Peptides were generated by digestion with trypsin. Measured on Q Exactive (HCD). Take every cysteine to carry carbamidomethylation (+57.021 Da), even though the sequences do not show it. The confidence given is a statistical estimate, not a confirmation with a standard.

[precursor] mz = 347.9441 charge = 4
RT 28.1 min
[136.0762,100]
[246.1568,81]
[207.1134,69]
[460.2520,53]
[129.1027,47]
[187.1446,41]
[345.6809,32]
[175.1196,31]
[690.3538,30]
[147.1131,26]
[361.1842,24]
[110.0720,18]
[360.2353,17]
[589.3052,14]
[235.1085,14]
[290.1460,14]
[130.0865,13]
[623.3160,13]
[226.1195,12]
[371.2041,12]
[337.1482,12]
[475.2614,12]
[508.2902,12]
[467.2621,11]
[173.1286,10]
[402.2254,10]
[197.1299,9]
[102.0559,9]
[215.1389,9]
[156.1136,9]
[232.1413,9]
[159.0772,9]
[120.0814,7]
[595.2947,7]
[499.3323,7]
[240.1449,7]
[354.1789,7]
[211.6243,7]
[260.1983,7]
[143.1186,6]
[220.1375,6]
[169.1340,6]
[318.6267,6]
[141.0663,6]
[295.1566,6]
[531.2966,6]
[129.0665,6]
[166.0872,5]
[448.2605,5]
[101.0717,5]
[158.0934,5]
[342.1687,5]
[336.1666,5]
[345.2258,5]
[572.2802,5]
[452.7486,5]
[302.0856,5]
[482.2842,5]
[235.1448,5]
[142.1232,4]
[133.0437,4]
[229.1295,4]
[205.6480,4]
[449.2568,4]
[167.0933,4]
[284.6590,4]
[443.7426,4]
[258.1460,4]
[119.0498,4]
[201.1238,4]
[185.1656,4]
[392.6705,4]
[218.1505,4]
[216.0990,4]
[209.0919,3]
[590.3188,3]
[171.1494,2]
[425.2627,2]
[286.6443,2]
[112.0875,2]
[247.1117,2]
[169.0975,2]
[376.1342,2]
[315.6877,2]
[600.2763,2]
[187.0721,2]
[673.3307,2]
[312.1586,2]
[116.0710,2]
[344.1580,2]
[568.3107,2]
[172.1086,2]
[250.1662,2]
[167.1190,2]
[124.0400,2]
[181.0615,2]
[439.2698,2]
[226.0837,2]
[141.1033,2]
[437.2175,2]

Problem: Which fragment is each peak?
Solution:
175.1196  y1
232.1413  y2
360.2353  y3
475.2614  y4
589.3052  y5
295.1566  y5++
690.3538  y6
345.6809  y6++
402.2254  y7++
452.7486  y8++
158.0934  y1-NH3
172.1086  y3-NH3++
229.1295  y4-H2O++
572.2802  y5-NH3
286.6443  y5-NH3++
673.3307  y6-NH3
443.7426  y8-H2O++
226.0837  b2-H2O
354.1789  b3-H2O
467.2621  b4-H2O
568.3107  b5-H2O
284.6590  b5-H2O++
102.0559  a1
216.0990  a2
112.0875  immonium R-NH3

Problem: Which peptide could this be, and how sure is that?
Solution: {"ENKITITNDKGR": "99%"}

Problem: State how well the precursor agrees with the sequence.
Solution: Against the calculated m/z of 347.9428, the error is +3.8 ppm.

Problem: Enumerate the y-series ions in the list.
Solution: y1, y2, y3, y4, y5, y6, y7 and y8.